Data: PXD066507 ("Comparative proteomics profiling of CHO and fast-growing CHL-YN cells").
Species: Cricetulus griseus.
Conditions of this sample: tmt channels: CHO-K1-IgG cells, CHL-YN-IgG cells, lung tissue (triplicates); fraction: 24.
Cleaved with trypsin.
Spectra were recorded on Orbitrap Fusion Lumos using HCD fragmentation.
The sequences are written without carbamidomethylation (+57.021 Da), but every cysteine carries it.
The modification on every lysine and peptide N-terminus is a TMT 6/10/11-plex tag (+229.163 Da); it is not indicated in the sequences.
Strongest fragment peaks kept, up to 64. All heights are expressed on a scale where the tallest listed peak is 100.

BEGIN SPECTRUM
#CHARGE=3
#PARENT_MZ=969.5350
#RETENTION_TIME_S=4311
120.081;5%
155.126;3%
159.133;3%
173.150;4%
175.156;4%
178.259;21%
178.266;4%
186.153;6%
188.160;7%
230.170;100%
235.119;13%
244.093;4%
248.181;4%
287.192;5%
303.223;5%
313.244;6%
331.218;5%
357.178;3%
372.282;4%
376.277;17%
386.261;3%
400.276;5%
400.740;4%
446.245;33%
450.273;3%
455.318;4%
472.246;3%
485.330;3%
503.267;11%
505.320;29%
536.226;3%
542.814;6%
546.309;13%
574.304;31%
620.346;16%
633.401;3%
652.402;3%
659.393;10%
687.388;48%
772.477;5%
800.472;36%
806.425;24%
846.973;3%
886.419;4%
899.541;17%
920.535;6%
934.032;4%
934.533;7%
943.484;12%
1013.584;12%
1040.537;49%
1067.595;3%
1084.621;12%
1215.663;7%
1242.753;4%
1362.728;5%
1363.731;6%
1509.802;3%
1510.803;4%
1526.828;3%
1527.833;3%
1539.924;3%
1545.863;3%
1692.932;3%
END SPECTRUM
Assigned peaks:
376.277 → y1 +K
505.320 → y2 +E
620.346 → y3 +D
806.425 → y4 +W
943.484 → y5 +H
472.246 → y5++
1040.537 → y6 +P
331.218 → b1 +T
446.245 → b2 +D
503.267 → b3 +G
574.304 → b4 +A
687.388 → b5 +L
800.472 → b6 +L
899.541 → b7 +V
1013.584 → b8 +N
1084.621 → b9 +A
1215.663 → b10 +M
1362.728 → b11 +F
1509.802 → b12 +F
934.032 → b13++ +K
1527.833 → y8-NH3
1067.595 → b9-NH3
303.223 → a1
546.309 → a4
659.393 → a5
772.477 → a6
235.119 → int(PH)
244.093 → int(DGA)
357.178 → int(DGAL)
455.318 → int(KP)
536.226 → int(PHWD)
652.402 → int(FFK)
120.081 → immonium F
230.170 → whole tag
934.533 → b13++ isotope
1363.731 → b11 isotope
1510.803 → b12 isotope
Match: TDGALLVNAMFFKPHWDEK
Certainty: almost certain, 99%
Close rivals: none close
Modifications: only the fixed ones; Molecular formula: C127[13C]12H211N28[15N]3O34S; Precursor mass error: +2.2 ppm; Backbone bonds with an ion: 18 of 18; Order taken from the database: none